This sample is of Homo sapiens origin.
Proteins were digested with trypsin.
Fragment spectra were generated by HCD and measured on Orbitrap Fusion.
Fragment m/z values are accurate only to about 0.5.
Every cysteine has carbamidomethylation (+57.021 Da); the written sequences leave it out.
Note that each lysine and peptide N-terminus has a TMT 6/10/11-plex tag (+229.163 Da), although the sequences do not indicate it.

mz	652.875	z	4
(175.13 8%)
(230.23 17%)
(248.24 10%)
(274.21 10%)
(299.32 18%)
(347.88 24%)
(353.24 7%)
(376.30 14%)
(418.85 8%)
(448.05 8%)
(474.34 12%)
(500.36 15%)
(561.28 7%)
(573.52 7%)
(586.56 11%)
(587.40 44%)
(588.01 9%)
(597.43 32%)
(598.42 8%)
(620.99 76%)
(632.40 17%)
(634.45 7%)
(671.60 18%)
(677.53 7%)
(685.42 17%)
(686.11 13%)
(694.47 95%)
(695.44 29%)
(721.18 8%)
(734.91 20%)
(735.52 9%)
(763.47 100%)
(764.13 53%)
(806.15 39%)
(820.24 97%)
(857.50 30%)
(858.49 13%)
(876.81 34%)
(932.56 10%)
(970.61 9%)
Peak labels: 175.13 y1, 274.21 y2, 299.32 y5^2, 347.88 y6^2, 474.34 b2, 500.36 y4, 561.28 b3, 587.40 b7^2, 597.43 y5, 598.42 y5 isotope, 632.40 b4, 685.42 b9^2, 694.47 y6, 695.44 y6 isotope, 734.91 b10^2, 763.47 b11^2, 820.24 b12^2, 857.50 y7, 858.49 y7 isotope, 876.81 b13^2, 970.61 y8
Candidates, best first: {"EDSAPSKPVVGIIYPPPEVR": "99%"}
PTMs: only the fixed ones | Theoretical neutral mass: 2607.4678 Da | Explained intensity: 66% | Backbone bonds with an ion: 14 of 19 | Species: Homo sapiens | Neutral mass: 2607.471 Da | Order not shown by the fragments: E1-D2, P5-K7, P8-V9, P17-E18